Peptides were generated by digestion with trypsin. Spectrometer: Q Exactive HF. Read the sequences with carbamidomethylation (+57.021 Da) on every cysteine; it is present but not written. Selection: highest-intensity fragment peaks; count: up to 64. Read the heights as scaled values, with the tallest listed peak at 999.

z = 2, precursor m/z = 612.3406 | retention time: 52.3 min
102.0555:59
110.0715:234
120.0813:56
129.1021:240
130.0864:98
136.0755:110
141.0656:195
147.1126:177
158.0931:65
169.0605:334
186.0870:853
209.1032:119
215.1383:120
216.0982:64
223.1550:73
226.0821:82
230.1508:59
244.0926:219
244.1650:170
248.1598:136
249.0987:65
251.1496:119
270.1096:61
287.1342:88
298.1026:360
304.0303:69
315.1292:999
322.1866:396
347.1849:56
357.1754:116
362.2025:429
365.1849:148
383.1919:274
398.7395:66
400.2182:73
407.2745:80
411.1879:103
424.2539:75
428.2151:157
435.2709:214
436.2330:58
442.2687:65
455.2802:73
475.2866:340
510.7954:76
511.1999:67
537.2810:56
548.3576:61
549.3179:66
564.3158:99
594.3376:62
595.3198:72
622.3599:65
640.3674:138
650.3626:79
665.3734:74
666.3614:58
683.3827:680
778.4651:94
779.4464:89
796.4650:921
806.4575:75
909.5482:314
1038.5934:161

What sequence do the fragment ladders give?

Precursor (2+) at m/z 612.3406: neutral mass 1222.667 Da.

The y ladder begins at 19.018 (water plus a proton) and is read from the C-terminus:
y1 147.1126: +128.0948 = K
y2 248.1598: +101.0472 = T
y3 362.2025: +114.0427 = N
y4 475.2866: +113.0841 = L/I
y6 683.3827: +208.0961 = a gap that may be A + H (this step gives no order)
y7 796.4650: +113.0823 = L/I
y8 909.5482: +113.0832 = L/I
y9 1038.5934: +129.0452 = E
From the last y ion to the intact peptide (MH+): 185.08 = a gap that may be A + N, or G + Q (this step gives no order)

The b-ion series, read from the N-terminus, with a start of 1.007 (one proton):
b2 186.0870: +185.0797 = a gap that may be A + N, or G + Q (this step gives no order)
b3 315.1292: +129.0422 = E
b4 428.2151: +113.0859 = L/I

So far the sequence reads [185.0797 Da]ELL[208.0961 Da]LNTK, with masses in place of the unread parts. L stands for leucine or isoleucine, which have the same mass.

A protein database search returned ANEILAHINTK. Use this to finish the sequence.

Gap 185.0797 -> AN (185.080)
Gap 208.0961 -> AH (208.096)
Calculated mass 1222.667 Da; observed 1222.667 Da.

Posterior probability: 0.99
Fragment annotation:
E immonium 102.0555
H immonium 110.0715
y1-H2O 129.1021
y1-NH3 130.0864
y1 147.1126
a2 158.0931
b2-NH3 169.0605
b2 186.0870
int. AH 209.1032
int. NT 216.0982
int. HI-CO 223.1550
int. NE-H2O 226.0821
y2-H2O 230.1508
int. NE 244.0926
y2 248.1598
int. HI 251.1496
a3 287.1342
b3-NH3 298.1026
b3 315.1292
int. LAH 322.1866
int. NEI 357.1754
y3 362.2025
y7++ 398.7395
a4 400.2182
b4-NH3 411.1879
b4 428.2151
int. ILAH 435.2709
int. AHIN 436.2330
y8++ 455.2802
y4 475.2866
y9-H2O++ 510.7954
y5-H2O 594.3376
y6-H2O 665.3734
y6-NH3 666.3614
y6 683.3827
y7-NH3 779.4464
y7 796.4650
y8 909.5482
y9 1038.5934